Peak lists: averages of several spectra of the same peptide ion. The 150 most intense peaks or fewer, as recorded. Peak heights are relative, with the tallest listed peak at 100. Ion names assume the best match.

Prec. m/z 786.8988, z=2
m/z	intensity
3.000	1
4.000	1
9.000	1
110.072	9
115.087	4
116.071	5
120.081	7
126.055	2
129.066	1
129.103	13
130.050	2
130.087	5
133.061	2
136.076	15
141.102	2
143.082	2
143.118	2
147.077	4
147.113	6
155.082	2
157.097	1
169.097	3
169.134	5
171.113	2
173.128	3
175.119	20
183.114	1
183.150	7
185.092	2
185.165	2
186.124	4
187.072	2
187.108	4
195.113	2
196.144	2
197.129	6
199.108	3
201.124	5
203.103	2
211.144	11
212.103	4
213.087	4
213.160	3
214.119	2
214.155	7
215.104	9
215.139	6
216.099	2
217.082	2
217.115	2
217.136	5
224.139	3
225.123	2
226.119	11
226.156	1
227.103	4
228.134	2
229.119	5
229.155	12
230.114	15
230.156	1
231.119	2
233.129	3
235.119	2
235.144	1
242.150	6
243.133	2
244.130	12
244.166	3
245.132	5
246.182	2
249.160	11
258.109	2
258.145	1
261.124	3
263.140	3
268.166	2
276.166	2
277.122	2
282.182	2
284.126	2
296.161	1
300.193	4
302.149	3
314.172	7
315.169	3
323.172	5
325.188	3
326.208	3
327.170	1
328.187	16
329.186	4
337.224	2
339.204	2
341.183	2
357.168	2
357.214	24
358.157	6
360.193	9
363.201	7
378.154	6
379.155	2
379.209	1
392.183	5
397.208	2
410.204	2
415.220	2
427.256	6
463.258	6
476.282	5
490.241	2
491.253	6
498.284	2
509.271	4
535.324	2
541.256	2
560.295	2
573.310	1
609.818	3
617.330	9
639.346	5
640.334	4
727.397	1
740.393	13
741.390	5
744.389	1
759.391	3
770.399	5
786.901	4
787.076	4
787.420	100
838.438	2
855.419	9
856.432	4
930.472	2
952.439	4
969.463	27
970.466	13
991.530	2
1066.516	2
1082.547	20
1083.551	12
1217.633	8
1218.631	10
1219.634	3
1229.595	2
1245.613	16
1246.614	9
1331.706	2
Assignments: 136.076 imm Y, 175.119 y1, 187.108 a2, 215.104 b2, 276.166 y2, 300.193 a3, 328.187 b3, 329.186 b3 isotope, 363.201 y3, 392.183 internal-DIY, 463.258 a4, 476.282 y4, 491.253 b4, 639.346 y5, 740.393 y6, 741.390 y6 isotope, 786.901 p^2, 855.419 y7, 856.432 y7 isotope, 952.439 y8-NH3, 969.463 y8, 970.466 y8 isotope, 1082.547 y9, 1083.551 y9 isotope, 1245.613 y10, 1246.614 y10 isotope
Best hit: VDIYLNDTYISTR
Match probability: 99%
Modifications: none
Elemental formula: C70H109N17O24
Explained intensity: 30%
Bonds covered: 11 of 12
Residues the ladder does not order: V1-D2

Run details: Sample origin: Escherichia coli. Fragmentation was done with HCD.